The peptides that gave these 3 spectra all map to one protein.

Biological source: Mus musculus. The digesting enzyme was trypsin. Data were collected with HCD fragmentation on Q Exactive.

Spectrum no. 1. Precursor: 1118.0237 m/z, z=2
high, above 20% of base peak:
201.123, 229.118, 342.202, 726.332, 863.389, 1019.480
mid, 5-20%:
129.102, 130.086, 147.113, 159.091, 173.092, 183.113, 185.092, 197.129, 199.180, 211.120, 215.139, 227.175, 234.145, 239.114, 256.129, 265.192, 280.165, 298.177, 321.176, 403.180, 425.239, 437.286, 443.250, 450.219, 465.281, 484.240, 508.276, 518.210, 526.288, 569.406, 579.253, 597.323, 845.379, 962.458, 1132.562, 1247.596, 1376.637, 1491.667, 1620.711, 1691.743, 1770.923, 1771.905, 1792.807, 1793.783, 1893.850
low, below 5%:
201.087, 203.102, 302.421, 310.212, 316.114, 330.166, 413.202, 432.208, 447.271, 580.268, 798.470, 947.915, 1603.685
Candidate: DIITTAEDEDLGVHFEESSK
Est. probability: 0.99
Annotation:
* 129.102 = y1-18
* 130.086 = y1-17
* 147.113 = y1
* 173.092 = int(TA)
* 185.092 = int(TT-18)
* 197.129 = int(IT-18)
* 199.180 = int(II-28)
* 201.087 = int(AE)
* 201.123 = a2
* 203.102 = int(TT)
* 215.139 = int(IT)
* 227.175 = int(II)
* 229.118 = b2
* 234.145 = y2
* 316.114 = int(AED)
* 321.176 = y3
* 342.202 = b3
* 403.180 = int(TTAE)
* 425.239 = b4-18
* 432.208 = y4-18
* 443.250 = b4
* 450.219 = y4
* 526.288 = b5-18
* 597.323 = b6-18
* 726.332 = y6
* 845.379 = y7-18
* 863.389 = y7
* 962.458 = y8
* 1019.480 = y9
* 1132.562 = y10
* 1247.596 = y11
* 1376.637 = y12
* 1491.667 = y13
* 1603.685 = y14-17
* 1620.711 = y14
* 1691.743 = y15
* 1792.807 = y16
* 1893.850 = y17

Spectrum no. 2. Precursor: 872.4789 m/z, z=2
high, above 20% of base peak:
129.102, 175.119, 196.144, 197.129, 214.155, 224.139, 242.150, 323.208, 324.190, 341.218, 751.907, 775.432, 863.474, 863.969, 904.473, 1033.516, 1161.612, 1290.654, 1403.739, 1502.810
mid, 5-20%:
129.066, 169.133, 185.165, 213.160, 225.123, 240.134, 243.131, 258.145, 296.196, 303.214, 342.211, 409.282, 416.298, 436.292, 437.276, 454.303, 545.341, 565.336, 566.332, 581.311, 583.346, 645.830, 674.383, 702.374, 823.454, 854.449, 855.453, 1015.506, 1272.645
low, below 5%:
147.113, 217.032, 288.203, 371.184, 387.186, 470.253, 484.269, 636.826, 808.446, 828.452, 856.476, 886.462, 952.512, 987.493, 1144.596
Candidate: QIVLEKEETEELKR
Est. probability: 0.99
Annotation:
* 175.119 = y1
* 185.165 = int(IV-28)
* 213.160 = int(IV)
* 214.155 = a2
* 224.139 = b2-18
* 225.123 = b2-17
* 240.134 = int(EK-18)
* 242.150 = b2
* 258.145 = int(EK)
* 303.214 = y2
* 323.208 = b3-18
* 324.190 = b3-17
* 341.218 = b3
* 387.186 = int(EKE)
* 416.298 = y3
* 436.292 = b4-18
* 437.276 = b4-17
* 454.303 = b4
* 545.341 = y4
* 565.336 = b5-18
* 581.311 = y9(2+)
* 583.346 = b5
* 636.826 = y10-18(2+)
* 645.830 = y10(2+)
* 674.383 = y5
* 702.374 = y11(2+)
* 751.907 = y12(2+)
* 775.432 = y6
* 808.446 = y13(2+)
* 823.454 = b7-17
* 863.474 = precursor-18(2+)
* 863.969 = precursor-17(2+)
* 886.462 = y7-18
* 904.473 = y7
* 1015.506 = y8-18
* 1033.516 = y8
* 1161.612 = y9
* 1272.645 = y10-18
* 1290.654 = y10
* 1403.739 = y11
* 1502.810 = y12

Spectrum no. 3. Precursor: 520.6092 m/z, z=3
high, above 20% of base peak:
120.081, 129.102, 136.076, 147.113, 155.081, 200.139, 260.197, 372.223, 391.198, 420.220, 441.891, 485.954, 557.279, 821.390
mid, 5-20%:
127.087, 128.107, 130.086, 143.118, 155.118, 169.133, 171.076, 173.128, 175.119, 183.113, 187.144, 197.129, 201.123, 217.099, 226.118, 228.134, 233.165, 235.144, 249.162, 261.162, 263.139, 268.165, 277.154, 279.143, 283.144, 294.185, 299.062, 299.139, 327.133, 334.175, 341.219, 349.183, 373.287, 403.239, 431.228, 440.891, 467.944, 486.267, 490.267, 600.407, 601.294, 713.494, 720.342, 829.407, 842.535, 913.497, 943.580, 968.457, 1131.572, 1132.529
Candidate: NIYVLQDLDNPGAK
Est. probability: 0.99
Annotation:
* 129.102 = y1-18
* 130.086 = y1-17
* 136.076 = immonium Y
* 147.113 = y1
* 200.139 = a2
* 201.123 = y2-17
* 226.118 = int(PGA)
* 228.134 = b2
* 341.219 = int(VLQ)
* 349.183 = y7-17(2+)
* 372.223 = y4
* 391.198 = b3
* 486.267 = y5
* 490.267 = b4
* 601.294 = y6
* 829.407 = y8

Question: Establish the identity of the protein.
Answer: X-ray repair cross-complementing protein 6 (Xrcc6, P23475).

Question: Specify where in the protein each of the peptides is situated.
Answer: NIYVLQDLDNPGAK (99-112), DIITTAEDEDLGVHFEESSK (217-236), QIVLEKEETEELKR (324-337).

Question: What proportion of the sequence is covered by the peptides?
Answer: Sequence coverage is 8% (48 of 608 residues).